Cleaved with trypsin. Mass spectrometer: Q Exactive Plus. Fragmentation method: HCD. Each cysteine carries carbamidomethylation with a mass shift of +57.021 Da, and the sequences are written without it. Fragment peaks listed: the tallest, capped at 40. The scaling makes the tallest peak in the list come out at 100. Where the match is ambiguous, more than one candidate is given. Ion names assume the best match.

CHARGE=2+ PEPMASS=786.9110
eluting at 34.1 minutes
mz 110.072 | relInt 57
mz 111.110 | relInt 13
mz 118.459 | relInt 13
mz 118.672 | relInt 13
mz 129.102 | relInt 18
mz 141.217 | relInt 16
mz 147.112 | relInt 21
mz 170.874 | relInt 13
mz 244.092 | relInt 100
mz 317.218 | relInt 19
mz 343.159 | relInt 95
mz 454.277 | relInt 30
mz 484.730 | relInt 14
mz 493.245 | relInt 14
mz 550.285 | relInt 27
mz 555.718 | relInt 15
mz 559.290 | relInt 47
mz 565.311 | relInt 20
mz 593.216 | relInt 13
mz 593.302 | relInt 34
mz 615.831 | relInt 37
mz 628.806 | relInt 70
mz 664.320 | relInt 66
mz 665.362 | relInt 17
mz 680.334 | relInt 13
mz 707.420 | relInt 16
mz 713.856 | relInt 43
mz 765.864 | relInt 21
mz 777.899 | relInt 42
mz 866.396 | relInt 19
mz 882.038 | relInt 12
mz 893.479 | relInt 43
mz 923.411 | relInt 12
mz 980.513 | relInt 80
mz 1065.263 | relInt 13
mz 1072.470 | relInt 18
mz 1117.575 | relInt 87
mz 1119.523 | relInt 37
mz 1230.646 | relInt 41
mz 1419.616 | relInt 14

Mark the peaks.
{"y1+ +K": 147.11, "y3+ +AV": 317.22, "y4+ +H": 454.28, "y7+ +GPV": 707.42, "y9+ +GE": 893.48, "y10+ +S": 980.51, "y11+ +H": 1117.58, "y11++": 559.29, "y12+ +L": 1230.65, "y12++": 615.83, "y13++ +V": 665.36, "b2+ +DQ": 244.09, "b3+ +V": 343.16, "b5+ +LH": 593.30, "b6+ +S": 680.33, "b8+ +GE": 866.40, "b9+ +G": 923.41, "b12++ +PVH": 628.81, "b13++ +A": 664.32, "b14++ +V": 713.86, "y1-H2O+": 129.10, "y11-H2O++": 550.29, "a5+": 565.31, "precursor-H2O++": 777.90, "H immonium": 110.07}

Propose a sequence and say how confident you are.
{"DQVLHSGEGPVHAVK": 0.99}